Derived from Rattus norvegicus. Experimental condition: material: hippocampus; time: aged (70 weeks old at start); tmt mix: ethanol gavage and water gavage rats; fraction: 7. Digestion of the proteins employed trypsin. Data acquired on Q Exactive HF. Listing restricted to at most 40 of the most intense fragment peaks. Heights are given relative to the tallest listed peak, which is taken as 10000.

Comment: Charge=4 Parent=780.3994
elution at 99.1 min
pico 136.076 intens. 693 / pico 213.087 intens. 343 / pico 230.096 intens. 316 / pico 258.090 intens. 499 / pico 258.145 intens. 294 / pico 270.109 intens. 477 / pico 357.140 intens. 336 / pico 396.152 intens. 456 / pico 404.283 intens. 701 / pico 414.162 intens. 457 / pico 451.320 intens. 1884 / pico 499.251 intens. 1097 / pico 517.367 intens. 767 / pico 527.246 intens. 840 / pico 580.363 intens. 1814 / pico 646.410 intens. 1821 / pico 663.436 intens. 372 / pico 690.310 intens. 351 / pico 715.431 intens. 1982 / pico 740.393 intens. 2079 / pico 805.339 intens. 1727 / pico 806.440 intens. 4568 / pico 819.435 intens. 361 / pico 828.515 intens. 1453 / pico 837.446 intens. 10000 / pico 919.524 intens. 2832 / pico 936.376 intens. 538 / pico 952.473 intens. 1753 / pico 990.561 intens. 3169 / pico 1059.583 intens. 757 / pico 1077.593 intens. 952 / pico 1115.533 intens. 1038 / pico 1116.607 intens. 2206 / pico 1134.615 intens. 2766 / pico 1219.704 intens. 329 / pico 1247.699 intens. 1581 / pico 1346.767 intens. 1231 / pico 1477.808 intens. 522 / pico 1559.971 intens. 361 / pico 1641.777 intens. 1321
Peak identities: y4 = 837.446; b4 = 806.440; b6 = 990.561; b5 = 919.524; b8 = 1134.615; b8-H2O = 1116.607; y3 = 740.393; y1 = 451.320; b3 = 646.410; y2 = 580.363; y5 = 952.473; b9 = 1247.699; y12 = 1641.777; b10 = 1346.767; y6 = 1115.533; b7 = 1077.593; int. PDGSGI = 527.246; b2 = 517.367; b7-H2O = 1059.583; b1 = 404.283; imm. Y = 136.076; b11 = 1477.808; int. PC[Carbamidomethyl] = 258.090; int. PDG = 270.109; int. PDGSG = 414.162; y4-H2O = 819.435; int. PD = 213.087; int. PDGS = 357.140; a9 = 1219.704; int. PC[Carbamidomethyl]-CO = 230.096; int. SGI = 258.145
Leading candidate: [TMTpro]-VLEC[Carbamidomethyl]LASGIVMPDGSGIYDPC[Carbamidomethyl]EK[TMTpro] - high
Elemental formula: C123[13C]14H222N28[15N]4O43S3 | Calculated monoisotopic mass: 3117.5682 Da | Explained intensity: 85% | Backbone bonds with an ion: 17 of 22 | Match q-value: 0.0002 | Source protein: Interleukin enhancer-binding factor 3 (Ilf3, Q9JIL3) | Location: 275-297 | Species: Rattus norvegicus